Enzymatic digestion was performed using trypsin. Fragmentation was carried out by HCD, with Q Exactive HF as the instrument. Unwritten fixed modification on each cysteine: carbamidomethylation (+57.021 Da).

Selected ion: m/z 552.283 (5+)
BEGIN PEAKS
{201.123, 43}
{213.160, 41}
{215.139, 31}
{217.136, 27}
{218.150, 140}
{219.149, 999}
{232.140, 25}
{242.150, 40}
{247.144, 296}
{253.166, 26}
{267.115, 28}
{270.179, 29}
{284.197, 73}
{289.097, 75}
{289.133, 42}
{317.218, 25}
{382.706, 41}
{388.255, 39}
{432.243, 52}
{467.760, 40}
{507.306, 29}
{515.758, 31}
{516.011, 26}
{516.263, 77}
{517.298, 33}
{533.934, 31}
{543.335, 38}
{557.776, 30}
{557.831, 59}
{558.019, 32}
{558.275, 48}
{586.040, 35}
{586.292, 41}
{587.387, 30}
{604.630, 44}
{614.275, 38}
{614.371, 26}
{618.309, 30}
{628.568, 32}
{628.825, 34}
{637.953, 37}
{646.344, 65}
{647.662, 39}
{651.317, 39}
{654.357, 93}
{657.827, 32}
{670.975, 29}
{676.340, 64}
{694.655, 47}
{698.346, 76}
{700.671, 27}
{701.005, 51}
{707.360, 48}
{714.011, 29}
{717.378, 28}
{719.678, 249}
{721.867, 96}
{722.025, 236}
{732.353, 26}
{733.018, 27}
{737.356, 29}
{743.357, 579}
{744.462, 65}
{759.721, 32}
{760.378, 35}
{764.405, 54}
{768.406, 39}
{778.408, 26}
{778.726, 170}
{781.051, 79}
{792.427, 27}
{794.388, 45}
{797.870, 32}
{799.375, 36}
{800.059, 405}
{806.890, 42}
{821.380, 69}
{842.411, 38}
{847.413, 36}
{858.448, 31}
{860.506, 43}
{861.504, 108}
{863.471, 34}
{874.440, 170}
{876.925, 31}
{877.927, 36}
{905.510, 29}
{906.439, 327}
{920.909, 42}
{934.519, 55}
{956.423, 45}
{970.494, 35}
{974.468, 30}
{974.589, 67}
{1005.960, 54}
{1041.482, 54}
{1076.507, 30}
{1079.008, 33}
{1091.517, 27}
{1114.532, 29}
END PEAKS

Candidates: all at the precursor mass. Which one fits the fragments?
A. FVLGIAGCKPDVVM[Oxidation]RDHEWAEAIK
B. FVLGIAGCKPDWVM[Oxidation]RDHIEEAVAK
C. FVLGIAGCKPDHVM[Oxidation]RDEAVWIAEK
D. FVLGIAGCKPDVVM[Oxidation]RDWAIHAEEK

Answer: B
Matches among the b and y ions: 12 for A, 20 for B, 13 for C and 12 for D.

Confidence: confident
Peak identities:
201.123,y2-NH3
213.160,int. VL
218.150,y2
219.149,a2
242.150,int. GIA
247.144,b2
270.179,int. VLG
284.197,int. LGI
289.097,int. AGC
289.133,int. CK
317.218,y3
388.255,y4
517.298,y5
533.934,y13³⁺
604.630,y15³⁺
646.344,y6
657.827,y11²⁺
700.671,y17³⁺
701.005,y17³⁺ isotope
707.360,y12²⁺
719.678,y18³⁺
743.357,y19³⁺
781.051,y20³⁺
800.059,y21³⁺
847.413,b22³⁺
874.440,y15-CH4SO²⁺
906.439,y15²⁺
970.494,y16²⁺
1079.008,y18²⁺
1114.532,y19²⁺